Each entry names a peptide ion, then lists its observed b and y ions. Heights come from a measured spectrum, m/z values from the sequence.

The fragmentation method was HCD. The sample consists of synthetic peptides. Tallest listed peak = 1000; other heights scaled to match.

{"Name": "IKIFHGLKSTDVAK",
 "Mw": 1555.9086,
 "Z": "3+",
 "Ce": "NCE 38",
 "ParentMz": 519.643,
 "ions": [[147.113,1000,"y1+"],[218.150,800,"y2+"],[242.186,270,"b2+"],[317.218,410,"y3+"],[355.270,110,"b3+"],[374.714,30,"y7++"],[459.766,60,"y9++"],[528.296,840,"y10++"],[533.293,110,"y5+"],[563.343,20,"b10++"],[601.830,400,"y11++"],[620.325,340,"y6+"],[620.856,40,"b11++"],[639.398,30,"b5+"],[658.372,330,"y12++"],[696.419,160,"b6+"],[722.420,180,"y13++"],[748.420,220,"y7+"],[809.503,40,"b7+"],[861.504,100,"y8+"],[918.525,490,"y9+"],[1055.584,160,"y10+"],[1202.653,50,"y11+"]]}

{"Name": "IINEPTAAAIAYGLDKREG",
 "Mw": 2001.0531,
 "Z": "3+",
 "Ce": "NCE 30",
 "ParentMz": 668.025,
 "ions": [[181.095,30,"y3++"],[227.175,330,"b2+"],[341.218,180,"b3+"],[361.183,30,"y3+"],[387.709,10,"y7++"],[469.241,20,"y8++"],[470.261,60,"b4+"],[489.278,230,"y4+"],[504.759,20,"y9++"],[561.301,20,"y10++"],[596.820,40,"y11++"],[604.305,50,"y5+"],[632.338,70,"y12++"],[667.857,110,"y13++"],[668.361,100,"b6+"],[717.389,20,"y6+"],[718.381,90,"y14++"],[766.907,1000,"y15++"],[774.410,150,"y7+"],[831.428,110,"y16++"],[881.473,20,"b9+"],[888.450,440,"y17++"],[937.474,150,"y8+"],[944.992,60,"y18++"],[1008.511,220,"y9+"],[1121.595,110,"y10+"],[1192.632,100,"y11+"],[1263.669,70,"y12+"],[1334.706,40,"y13+"],[1435.754,20,"y14+"],[1532.807,30,"y15+"]]}

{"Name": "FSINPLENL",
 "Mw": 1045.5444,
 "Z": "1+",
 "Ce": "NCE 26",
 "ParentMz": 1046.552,
 "ions": [[348.192,30,"b3+"],[375.187,30,"y3+"],[462.235,90,"b4+"],[559.287,60,"b5+"],[585.324,1000,"y5+"],[672.372,120,"b6+"],[699.367,150,"y6+"],[801.414,240,"b7+"],[915.457,80,"b8+"]]}

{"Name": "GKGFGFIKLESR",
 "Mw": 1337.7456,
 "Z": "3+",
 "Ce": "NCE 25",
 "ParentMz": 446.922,
 "ions": [[175.119,10,"y1+"],[186.124,110,"b2+"],[252.642,20,"y4++"],[262.151,30,"y2+"],[316.690,50,"y5++"],[373.232,20,"y6++"],[391.194,70,"y3+"],[446.766,30,"y7++"],[474.787,10,"b9++"],[475.277,80,"y8++"],[504.278,180,"y4+"],[548.811,70,"y9++"],[577.322,1000,"y10++"],[594.303,50,"b6+"],[632.373,110,"y5+"],[707.388,40,"b7+"],[745.457,30,"y6+"],[949.547,10,"y8+"]]}

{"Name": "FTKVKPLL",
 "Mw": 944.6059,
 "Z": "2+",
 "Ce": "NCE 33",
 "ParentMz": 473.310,
 "ions": [[132.102,240,"y1+"],[245.186,130,"y2+"],[249.123,320,"b2+"],[342.239,1000,"y3+"],[349.252,290,"y6++"],[351.221,90,"b6++"],[377.218,100,"b3+"],[399.776,440,"y7++"],[407.763,180,"b7++"],[470.334,490,"y4+"],[476.287,310,"b4+"],[569.402,550,"y5+"],[604.382,70,"b5+"],[697.497,720,"y6+"],[701.434,30,"b6+"],[798.545,280,"y7+"],[814.519,60,"b7+"]]}

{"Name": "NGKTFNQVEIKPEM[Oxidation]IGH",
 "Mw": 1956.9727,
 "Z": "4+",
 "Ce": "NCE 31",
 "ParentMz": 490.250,
 "ions": [[156.077,1000,"y1+"],[172.072,40,"b2+"],[213.098,250,"y2+"],[326.182,90,"y3+"],[331.666,100,"b6++"],[350.160,130,"y6++"],[357.183,20,"y9+++"],[395.696,90,"b7++"],[401.214,60,"b4+"],[414.208,450,"y7++"],[445.230,20,"b8++"],[470.750,270,"y8++"],[473.218,70,"y4+"],[535.271,540,"y9++"],[548.283,120,"b5+"],[584.805,380,"y10++"],[596.310,40,"y15+++"],[602.260,40,"y5+"],[615.317,90,"y16+++"],[648.834,30,"y11++"],[662.326,160,"b6+"],[699.313,890,"y6+"],[705.856,30,"y12++"],[779.390,30,"y13++"],[790.384,160,"b7+"],[827.408,130,"y7+"],[829.914,30,"y14++"],[940.492,30,"y8+"],[1069.535,20,"y9+"]]}

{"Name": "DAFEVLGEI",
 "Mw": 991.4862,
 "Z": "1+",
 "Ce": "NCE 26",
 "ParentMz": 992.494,
 "ions": [[334.140,150,"b3+"],[431.250,120,"y4+"],[463.182,1000,"b4+"],[530.318,120,"y5+"],[562.251,980,"b5+"],[675.335,390,"b6+"],[732.356,240,"b7+"],[861.399,330,"b8+"]]}

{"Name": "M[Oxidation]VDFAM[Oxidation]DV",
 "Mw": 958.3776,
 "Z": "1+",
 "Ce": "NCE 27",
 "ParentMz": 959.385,
 "ions": [[233.113,40,"y2+"],[247.111,350,"b2+"],[362.138,1000,"b3+"],[380.149,540,"y3+"],[451.186,320,"y4+"],[509.206,630,"b4+"],[580.244,650,"b5+"],[598.254,240,"y5+"],[713.281,120,"y6+"],[727.279,290,"b6+"],[842.306,340,"b7+"]]}

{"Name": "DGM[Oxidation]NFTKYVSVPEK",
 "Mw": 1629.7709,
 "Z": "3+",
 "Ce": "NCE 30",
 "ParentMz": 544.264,
 "ions": [[147.113,140,"y1+"],[173.056,40,"b2+"],[187.108,70,"y3++"],[276.155,50,"y2+"],[320.091,80,"b3+"],[329.692,30,"y6++"],[373.208,1000,"y3+"],[405.676,40,"b7++"],[411.224,20,"y7++"],[434.134,30,"b4+"],[472.277,110,"y4+"],[475.271,90,"y8++"],[487.208,30,"b8++"],[525.795,100,"y9++"],[559.309,730,"y5+"],[581.202,70,"b5+"],[599.329,110,"y10++"],[656.351,280,"y11++"],[658.377,210,"y6+"],[682.250,70,"b6+"],[729.869,120,"y12++"],[758.379,50,"y13++"],[810.345,90,"b7+"],[821.440,180,"y7+"],[949.535,20,"y8+"],[973.408,150,"b8+"],[1050.583,20,"y9+"]]}

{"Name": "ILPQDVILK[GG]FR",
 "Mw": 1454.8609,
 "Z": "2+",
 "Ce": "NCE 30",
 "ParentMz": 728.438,
 "ions": [[175.119,20,"y1+"],[227.175,60,"b2+"],[322.187,40,"y2+"],[564.325,70,"y3+"],[566.827,10,"y8++"],[615.354,1000,"y9++"],[666.382,30,"b6+"],[671.896,50,"y10++"],[677.409,120,"y4+"],[790.493,130,"y5+"],[889.562,70,"y6+"],[1004.589,200,"y7+"],[1132.647,60,"y8+"],[1229.700,150,"y9+"]]}

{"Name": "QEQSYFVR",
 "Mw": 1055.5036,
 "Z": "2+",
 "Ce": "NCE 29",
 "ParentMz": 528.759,
 "ions": [[175.119,410,"y1+"],[258.108,210,"b2+"],[274.187,370,"y2+"],[400.208,20,"y6++"],[421.256,700,"y3+"],[584.319,460,"y4+"],[671.351,1000,"y5+"],[799.410,840,"y6+"],[928.452,180,"y7+"]]}

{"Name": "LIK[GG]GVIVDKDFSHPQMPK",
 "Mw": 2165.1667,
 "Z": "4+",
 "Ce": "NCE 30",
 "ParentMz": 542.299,
 "ions": [[147.113,220,"y1+"],[227.175,240,"b2+"],[244.166,1000,"y2+"],[300.662,430,"y5++"],[369.192,40,"y6++"],[375.206,100,"y3+"],[399.240,260,"b10+++"],[405.538,60,"y10+++"],[443.880,80,"y11+++"],[469.313,170,"b3+"],[476.903,110,"y12+++"],[486.242,140,"y8++"],[503.265,60,"y4+"],[514.598,140,"y13+++"],[522.959,40,"b13+++"],[543.755,150,"y9++"],[566.628,350,"y15+++"],[597.997,200,"b15+++"],[600.317,710,"y5+"],[607.803,280,"y10++"],[625.403,270,"b5+"],[641.677,120,"b16+++"],[647.340,970,"y16+++"],[665.316,530,"y11++"],[685.035,320,"y17+++"],[714.851,480,"y12++"],[737.376,70,"y6+"],[738.487,190,"b6+"],[771.393,310,"y13++"],[783.936,120,"b13++"],[820.927,90,"y14++"],[824.408,80,"y7+"],[849.438,340,"y15++"],[971.477,110,"y8+"],[1086.504,100,"y9+"]]}

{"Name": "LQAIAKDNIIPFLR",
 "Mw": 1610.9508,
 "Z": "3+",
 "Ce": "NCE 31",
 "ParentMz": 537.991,
 "ions": [[175.119,60,"y1+"],[242.150,270,"b2+"],[266.666,100,"y4++"],[288.203,20,"y2+"],[313.187,100,"b3+"],[323.208,10,"y5++"],[426.271,20,"b4+"],[427.740,40,"b8++"],[435.271,30,"y3+"],[484.282,20,"b9++"],[494.285,40,"y8++"],[497.308,10,"b5+"],[532.324,1000,"y4+"],[558.332,90,"y9++"],[593.851,120,"y10++"],[645.408,130,"y5+"],[650.393,50,"y11++"],[685.911,350,"y12++"],[749.941,30,"y13++"],[758.492,30,"y6+"],[854.473,70,"b8+"],[872.535,40,"y7+"],[967.557,90,"b9+"],[987.562,80,"y8+"],[1115.657,20,"y9+"],[1186.694,20,"y10+"]]}

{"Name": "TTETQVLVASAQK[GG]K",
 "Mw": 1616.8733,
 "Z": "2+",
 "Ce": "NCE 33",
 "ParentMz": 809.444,
 "ions": [[147.113,70,"y1+"],[203.103,240,"b2+"],[332.145,180,"b3+"],[389.251,710,"y2+"],[433.193,150,"b4+"],[517.309,190,"y3+"],[561.251,140,"b5+"],[588.346,220,"y4+"],[660.320,250,"b6+"],[675.378,560,"y5+"],[746.416,910,"y6+"],[773.404,70,"b7+"],[845.484,690,"y7+"],[958.568,1000,"y8+"],[1057.636,450,"y9+"],[1185.695,100,"y10+"],[1286.743,150,"y11+"]]}